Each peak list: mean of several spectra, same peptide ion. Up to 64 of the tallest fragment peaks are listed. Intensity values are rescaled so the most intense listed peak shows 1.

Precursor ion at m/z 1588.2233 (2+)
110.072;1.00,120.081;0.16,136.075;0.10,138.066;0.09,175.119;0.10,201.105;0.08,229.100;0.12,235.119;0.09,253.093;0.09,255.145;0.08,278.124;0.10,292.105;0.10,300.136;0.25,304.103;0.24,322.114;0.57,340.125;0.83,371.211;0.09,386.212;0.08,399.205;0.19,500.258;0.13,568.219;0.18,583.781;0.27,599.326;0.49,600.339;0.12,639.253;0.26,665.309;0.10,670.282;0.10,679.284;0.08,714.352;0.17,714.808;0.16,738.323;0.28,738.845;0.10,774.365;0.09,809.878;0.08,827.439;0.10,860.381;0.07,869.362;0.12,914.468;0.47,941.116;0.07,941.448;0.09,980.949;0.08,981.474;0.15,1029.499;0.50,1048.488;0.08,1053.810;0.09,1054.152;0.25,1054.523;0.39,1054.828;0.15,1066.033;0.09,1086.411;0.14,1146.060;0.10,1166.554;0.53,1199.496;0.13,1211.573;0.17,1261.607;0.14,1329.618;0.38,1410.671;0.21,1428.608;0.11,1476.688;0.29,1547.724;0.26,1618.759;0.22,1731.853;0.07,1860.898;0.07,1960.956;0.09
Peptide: DSHPMAVM[Oxidation]C[Carbamidomethyl]GITGALAAFYHDSLDVNNPR
Confidence in the match: very high, 99%
Molecular formula: C135H207N39O44S3
Calculated mass: 3174.4321 Da
Explained intensity: 67%
Species: Escherichia coli
Residues whose order the peaks leave open: D1-H3, P4-M5, M8-C9, G10-I11, T12-A14, N27-P28
Peak annotations:
* 110.072 = imm H
* 120.081 = imm F
* 136.075 = imm Y
* 175.119 = y1
* 201.105 = internal PM-CO
* 229.100 = internal PM
* 235.119 = internal HP
* 253.093 = internal HD
* 255.145 = y2-NH3
* 300.136 = internal PMA
* 322.114 = b3-H2O
* 340.125 = b3
* 386.212 = y3
* 399.205 = internal PMAV
* 500.258 = y4
* 568.219 = b5
* 599.326 = y5
* 600.339 = y5 M+1
* 639.253 = b6
* 714.352 = y6
* 738.323 = b7
* 809.878 = y14++
* 827.439 = y7
* 914.468 = y8
* 1029.499 = y9
* 1066.033 = y20++
* 1166.554 = y10
* 1329.618 = y11
* 1476.688 = y12
* 1547.724 = y13
* 1618.759 = y14
* 1731.853 = y15
* 1960.956 = y18

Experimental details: The sample originates from Escherichia coli. Fragmentation was carried out by HCD.